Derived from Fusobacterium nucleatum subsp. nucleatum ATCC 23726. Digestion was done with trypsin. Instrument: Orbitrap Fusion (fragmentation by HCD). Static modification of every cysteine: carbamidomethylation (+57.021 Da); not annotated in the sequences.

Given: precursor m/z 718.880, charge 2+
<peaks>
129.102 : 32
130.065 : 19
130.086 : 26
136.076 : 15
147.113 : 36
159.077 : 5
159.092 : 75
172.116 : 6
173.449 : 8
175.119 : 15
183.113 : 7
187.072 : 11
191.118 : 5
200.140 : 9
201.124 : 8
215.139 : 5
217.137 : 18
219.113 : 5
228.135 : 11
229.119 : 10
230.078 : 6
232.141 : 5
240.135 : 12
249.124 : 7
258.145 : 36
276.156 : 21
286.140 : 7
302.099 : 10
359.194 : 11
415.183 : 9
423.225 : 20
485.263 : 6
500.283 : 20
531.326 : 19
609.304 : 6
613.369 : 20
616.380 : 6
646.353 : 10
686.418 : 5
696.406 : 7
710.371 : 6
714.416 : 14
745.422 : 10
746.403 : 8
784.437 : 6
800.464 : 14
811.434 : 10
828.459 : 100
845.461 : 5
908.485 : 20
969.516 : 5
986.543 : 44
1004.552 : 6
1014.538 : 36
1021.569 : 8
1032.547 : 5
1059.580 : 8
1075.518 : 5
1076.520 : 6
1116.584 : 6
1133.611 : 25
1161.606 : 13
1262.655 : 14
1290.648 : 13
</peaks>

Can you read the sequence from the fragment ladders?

The precursor ion at m/z 718.880 carries charge 2+, so its neutral mass is 1435.745 Da.

The y series goes from the C-terminus, and its starting value is water plus a proton (19.018):
y1 147.113: +128.095 = K
y2 276.156: +129.043 = E
y3 423.225: +147.069 = F
y4 609.304: +186.079 = W
Delta mass, final y ion to intact peptide (MH+): 827.45 = a gap, left open

b series, read from the N-terminus, beginning at a proton (1.007):
b ion 500.283: +499.276 = a gap, left open
b ion 613.369: +113.086 = L/I
b ion 714.416: +101.047 = T
b ion 828.459: +114.043 = N
b ion 1014.538: +186.079 = W
b ion 1161.606: +147.068 = F
b ion 1290.648: +129.042 = E
Taking water and the last b ion from MH+ leaves 128.09 = K

Partial sequence: (499.276 Da)LTNWFEK. I and L are not distinguished.

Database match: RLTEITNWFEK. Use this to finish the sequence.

RLTE accounts for the 499.276 gap (calc. 499.275).
Whole peptide: calculated 1435.746 Da, measured 1435.745.

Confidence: high, 99%
Marked peaks:
147.113 → y1
276.156 → y2
423.225 → y3
609.304 → y4
500.283 → b4
613.369 → b5
714.416 → b6
828.459 → b7
1014.538 → b8
1161.606 → b9
1290.648 → b10
129.102 → y1-H2O
130.086 → y1-NH3
258.145 → y2-H2O
696.406 → b6-H2O
811.434 → b7-NH3
686.418 → a6
800.464 → a7
986.543 → a8
1133.611 → a9
1262.655 → a10
710.371 → precursor-NH3(2+)
215.139 → internal LT
159.092 → Imm-W